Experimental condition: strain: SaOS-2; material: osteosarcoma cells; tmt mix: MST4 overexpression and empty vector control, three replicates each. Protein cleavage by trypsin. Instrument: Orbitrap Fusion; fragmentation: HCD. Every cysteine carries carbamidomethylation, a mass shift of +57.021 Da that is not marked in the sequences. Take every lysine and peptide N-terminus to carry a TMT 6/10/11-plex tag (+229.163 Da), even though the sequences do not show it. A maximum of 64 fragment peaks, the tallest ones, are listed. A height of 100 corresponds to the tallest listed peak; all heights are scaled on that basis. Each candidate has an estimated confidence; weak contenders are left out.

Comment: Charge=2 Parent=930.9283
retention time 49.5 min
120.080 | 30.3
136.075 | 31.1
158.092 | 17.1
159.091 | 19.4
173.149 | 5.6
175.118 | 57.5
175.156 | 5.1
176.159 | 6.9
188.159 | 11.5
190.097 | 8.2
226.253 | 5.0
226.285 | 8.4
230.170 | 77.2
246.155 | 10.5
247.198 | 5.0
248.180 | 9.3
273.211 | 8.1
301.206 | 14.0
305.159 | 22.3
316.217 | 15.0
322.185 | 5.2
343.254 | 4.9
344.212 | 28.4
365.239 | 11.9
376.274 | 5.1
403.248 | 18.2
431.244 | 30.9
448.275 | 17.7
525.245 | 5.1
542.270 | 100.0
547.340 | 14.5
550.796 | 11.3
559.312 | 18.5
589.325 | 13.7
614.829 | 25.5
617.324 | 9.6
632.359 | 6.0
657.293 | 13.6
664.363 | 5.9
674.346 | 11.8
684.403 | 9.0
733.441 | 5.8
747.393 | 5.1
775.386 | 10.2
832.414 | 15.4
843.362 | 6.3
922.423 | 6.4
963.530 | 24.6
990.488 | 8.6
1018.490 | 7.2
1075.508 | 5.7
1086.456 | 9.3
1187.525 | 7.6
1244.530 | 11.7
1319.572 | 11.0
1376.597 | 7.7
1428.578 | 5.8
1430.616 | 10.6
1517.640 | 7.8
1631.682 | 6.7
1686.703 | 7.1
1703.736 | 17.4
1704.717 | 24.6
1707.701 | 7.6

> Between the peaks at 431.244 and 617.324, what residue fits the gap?
The gap equals 186.080 and corresponds to tryptophan (W), which has a residue mass of 186.079.

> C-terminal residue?
Arginine, symbol R.

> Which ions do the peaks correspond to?
175.12 y1 | 322.19 y2 | 542.27 y4 | 657.29 y5 | 843.36 y7 | 1086.46 y9 | 1187.53 y10 | 1244.53 y11 | 1430.62 y12 | 1517.64 y13 | 344.21 b1 | 431.24 b2 | 617.32 b3 | 674.35 b4 | 775.39 b5 | 832.41 b6 | 1018.49 b7 | 1075.51 b8 | 1319.57 b10 | 1376.60 b11 | 158.09 y1-NH3 | 305.16 y2-NH3 | 525.25 y4-NH3 | 316.22 a1 | 403.25 a2 | 589.33 a3 | 747.39 a5 | 922.42 parent-NH3 2+ | 120.08 imm(F) | 136.08 imm(Y) | 159.09 imm(W) | 230.17 intact tag

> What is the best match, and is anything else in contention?
NSWGTGWGEN(deam)GYFR - confident, 99%

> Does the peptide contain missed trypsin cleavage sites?
None present.

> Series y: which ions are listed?
y1, y2, y4, y5, y7, y9, y10, y11, y12 and y13.